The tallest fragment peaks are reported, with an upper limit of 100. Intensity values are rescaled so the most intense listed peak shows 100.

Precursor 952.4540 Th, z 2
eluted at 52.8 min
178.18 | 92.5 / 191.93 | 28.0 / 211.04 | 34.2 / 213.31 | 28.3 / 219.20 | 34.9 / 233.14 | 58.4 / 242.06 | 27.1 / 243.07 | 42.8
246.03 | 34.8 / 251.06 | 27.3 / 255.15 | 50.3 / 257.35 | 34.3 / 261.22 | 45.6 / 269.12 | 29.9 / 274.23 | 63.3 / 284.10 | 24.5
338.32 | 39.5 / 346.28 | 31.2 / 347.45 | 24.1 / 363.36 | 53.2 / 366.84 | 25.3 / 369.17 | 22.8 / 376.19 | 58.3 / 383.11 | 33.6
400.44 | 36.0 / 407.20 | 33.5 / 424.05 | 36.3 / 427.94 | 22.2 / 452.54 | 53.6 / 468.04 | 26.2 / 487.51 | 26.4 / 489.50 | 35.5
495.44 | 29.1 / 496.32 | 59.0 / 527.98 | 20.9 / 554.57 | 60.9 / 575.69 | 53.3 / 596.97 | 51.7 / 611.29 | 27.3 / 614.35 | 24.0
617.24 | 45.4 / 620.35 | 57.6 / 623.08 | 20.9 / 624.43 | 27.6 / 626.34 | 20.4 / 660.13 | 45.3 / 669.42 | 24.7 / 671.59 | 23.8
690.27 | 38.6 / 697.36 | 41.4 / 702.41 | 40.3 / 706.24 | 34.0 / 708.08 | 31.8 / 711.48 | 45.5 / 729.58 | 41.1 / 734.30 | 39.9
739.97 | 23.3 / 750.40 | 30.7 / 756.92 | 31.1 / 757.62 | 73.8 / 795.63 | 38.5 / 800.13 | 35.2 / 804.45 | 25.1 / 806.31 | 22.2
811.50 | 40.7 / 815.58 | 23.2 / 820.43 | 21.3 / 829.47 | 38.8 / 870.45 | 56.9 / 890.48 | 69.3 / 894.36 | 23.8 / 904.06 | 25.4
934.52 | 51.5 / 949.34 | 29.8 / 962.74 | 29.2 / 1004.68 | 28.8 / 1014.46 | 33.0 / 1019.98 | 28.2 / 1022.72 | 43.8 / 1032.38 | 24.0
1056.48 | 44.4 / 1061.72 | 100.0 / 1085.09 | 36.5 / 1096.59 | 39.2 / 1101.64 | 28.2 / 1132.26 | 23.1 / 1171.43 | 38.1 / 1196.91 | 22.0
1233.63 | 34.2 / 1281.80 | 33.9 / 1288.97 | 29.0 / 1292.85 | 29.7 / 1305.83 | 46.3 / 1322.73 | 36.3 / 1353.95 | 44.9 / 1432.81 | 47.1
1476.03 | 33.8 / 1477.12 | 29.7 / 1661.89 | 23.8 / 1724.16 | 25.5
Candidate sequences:
1) IETQGSVGAGNALSDDDVR (0.90)
Precursor error: +0.8 ppm; Share of listed intensity explained: 14%; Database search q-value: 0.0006; From protein: PTS system, fructose-specific IIBC component (DR_B0073, Q9RZP7); Species: Deinococcus radiodurans; Precursor neutral mass: 1902.893 Da
Peaks accounted for: 243.07 [b2] | 274.23 [y2] | 697.36 [b7-H2O] | 706.24 [y6] | 815.58 [a9] | 890.48 [y8] | 1004.68 [y9] | 1014.46 [b11] | 1061.72 [y10] | 1432.81 [y15] | 1661.89 [y17]

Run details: Cleaved with trypsin. Note that fragmentation was by HCD. Fragment masses are of low resolution, good to about 0.5 m/z.